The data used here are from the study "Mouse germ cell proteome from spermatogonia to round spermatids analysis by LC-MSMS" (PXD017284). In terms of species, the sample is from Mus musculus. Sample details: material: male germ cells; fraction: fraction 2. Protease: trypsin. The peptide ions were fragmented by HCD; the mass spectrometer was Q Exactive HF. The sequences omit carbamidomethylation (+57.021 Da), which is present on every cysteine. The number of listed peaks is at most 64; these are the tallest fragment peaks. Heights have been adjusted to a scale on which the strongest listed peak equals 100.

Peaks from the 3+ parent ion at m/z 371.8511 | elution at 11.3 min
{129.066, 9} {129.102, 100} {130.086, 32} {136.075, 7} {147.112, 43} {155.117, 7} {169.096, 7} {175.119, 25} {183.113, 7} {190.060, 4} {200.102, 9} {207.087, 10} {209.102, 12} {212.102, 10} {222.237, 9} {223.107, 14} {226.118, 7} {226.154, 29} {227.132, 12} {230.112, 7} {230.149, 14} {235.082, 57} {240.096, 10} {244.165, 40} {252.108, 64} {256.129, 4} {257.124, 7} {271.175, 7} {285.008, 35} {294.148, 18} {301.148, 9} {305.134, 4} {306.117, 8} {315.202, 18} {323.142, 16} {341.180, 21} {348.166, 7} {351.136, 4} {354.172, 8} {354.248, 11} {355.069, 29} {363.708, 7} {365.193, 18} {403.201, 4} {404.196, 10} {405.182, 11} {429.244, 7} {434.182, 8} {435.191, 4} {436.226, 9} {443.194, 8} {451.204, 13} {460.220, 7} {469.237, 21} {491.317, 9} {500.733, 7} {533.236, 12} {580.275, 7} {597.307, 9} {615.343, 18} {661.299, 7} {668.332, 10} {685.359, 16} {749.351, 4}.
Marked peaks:
147.112 → y1+
294.148 → y2+
749.351 → y6+
500.733 → y8++
365.193 → b3+
436.226 → b4+
129.102 → y1-H2O+
130.086 → y1-NH3+
230.149 → y2-CH4SO+
404.196 → y3-H2O+
405.182 → y3-NH3+
533.236 → y4-NH3+
661.299 → y5-NH3+
685.359 → y6-CH4SO+
348.166 → b3-NH3+
ID: LNHAQQQM(ox)K (very strong, 99%)
Elemental formula: C45H76N16O15S | Monoisotopic mass: 1112.5397 Da | Precursor mass error: -7.4 ppm | Explained intensity: 32% | Measured neutral mass: 1112.531 Da | Stretches of unproven order: N2-H3